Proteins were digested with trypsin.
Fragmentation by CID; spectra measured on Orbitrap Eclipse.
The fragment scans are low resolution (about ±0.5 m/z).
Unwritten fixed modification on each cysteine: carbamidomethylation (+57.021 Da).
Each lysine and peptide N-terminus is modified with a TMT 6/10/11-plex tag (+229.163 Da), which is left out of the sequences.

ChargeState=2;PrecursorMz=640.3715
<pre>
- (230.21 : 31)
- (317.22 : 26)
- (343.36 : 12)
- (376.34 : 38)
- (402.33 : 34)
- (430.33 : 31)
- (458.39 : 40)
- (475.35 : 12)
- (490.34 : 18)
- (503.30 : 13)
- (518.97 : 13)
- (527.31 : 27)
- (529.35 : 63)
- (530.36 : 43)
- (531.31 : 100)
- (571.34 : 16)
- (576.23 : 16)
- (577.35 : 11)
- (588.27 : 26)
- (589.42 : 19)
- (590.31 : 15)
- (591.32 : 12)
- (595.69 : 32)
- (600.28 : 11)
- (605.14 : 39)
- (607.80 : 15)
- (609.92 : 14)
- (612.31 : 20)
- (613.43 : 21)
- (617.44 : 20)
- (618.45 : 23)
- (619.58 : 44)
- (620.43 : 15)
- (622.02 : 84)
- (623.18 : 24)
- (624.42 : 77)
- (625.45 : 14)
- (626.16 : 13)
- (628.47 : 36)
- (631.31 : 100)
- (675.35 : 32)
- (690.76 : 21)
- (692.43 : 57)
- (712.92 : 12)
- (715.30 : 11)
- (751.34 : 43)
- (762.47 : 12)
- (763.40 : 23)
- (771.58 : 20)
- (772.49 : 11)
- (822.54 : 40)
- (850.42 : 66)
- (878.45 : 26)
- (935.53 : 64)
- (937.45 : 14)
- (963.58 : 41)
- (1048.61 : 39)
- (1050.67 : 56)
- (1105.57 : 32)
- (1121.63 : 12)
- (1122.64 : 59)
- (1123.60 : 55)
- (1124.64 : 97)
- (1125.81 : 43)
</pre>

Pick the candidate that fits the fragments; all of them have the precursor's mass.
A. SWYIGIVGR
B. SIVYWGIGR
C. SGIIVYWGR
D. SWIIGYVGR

B
Counting the matched b and y ions gives 5 for A, 14 for B, 5 for C and 5 for D.

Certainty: almost certain
Assignments: 631.31 is parent-H2O++, 850.42 is y7+, 935.53 is b6+, 529.35 is b3+, 692.43 is b4+, 751.34 is y6+, 963.58 is y8+, 1048.61 is b7+, 376.34 is y6++, 402.33 is y4+ or a2+, 1105.57 is b8+, 430.33 is b2+, 317.22 is b1+, 588.27 is y5+, 878.45 is b5+, 571.34 is y5-NH3+